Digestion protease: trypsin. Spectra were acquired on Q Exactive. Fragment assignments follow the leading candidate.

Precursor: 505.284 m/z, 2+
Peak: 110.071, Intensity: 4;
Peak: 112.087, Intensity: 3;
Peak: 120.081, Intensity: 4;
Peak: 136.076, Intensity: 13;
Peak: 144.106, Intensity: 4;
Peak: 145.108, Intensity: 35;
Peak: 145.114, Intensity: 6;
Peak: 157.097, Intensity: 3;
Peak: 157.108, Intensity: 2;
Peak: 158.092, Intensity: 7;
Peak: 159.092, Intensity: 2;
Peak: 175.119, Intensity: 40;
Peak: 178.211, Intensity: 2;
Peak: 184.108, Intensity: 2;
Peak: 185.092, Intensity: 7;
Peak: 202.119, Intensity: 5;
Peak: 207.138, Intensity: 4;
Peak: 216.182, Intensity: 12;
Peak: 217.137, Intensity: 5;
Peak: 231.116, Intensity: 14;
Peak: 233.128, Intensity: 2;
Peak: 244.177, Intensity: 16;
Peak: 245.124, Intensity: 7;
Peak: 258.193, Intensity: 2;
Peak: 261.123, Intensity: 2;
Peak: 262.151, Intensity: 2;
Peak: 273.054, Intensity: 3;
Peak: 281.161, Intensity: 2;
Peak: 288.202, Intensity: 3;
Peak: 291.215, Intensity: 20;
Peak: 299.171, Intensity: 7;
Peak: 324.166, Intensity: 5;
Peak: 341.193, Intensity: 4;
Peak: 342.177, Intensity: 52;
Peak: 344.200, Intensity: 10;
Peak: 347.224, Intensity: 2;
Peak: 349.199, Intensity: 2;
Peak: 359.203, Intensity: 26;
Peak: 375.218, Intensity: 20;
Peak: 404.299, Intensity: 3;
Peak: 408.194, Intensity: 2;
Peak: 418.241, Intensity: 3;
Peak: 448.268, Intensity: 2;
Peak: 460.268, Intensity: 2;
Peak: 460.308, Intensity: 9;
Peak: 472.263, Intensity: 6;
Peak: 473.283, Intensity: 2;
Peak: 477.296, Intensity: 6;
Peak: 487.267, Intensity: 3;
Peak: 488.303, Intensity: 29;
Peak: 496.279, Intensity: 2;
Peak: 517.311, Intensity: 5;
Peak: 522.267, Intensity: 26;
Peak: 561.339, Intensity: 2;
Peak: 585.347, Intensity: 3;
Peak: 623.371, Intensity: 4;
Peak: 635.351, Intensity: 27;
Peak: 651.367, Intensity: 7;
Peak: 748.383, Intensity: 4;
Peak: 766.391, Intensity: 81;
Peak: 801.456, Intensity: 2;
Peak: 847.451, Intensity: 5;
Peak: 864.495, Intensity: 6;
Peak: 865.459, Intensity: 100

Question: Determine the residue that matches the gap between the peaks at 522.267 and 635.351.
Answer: The match is leucine or isoleucine (L/I): gap 113.084, residue mass 113.084.

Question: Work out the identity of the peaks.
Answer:
y1: 175.12
y2: 262.15
y3: 359.20
y4: 522.27
y5: 635.35
y6: 766.39
b1: 244.18
b2: 375.22
b3: 488.30
b4: 651.37
y1-H2O: 157.11
y1-NH3: 158.09
y2-NH3: 245.12
y3-H2O: 341.19
y3-NH3: 342.18
y6-H2O: 748.38
a1: 216.18
a2: 347.22
a3: 460.31
a4: 623.37
prec-H2O^2: 496.28
internal PS-CO: 157.10
internal PS: 185.09
internal YP-CO: 233.13
internal YP: 261.12
internal MLY: 408.19
imm. R-NH3: 112.09
imm. Y: 136.08
whole tag: 145.11

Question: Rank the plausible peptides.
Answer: (itraq4)-VMLYPSR - firm

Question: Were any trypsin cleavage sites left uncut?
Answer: Count: 0.

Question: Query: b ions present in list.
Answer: b1, b2, b3 and b4.

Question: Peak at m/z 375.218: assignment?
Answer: m/z 375.218 corresponds to b2, i.e. the first 2 residues (VM), charge 1+.

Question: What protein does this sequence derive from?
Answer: Large ribosomal subunit protein eL33 (Rpl35a, O55142), residues 103 to 109.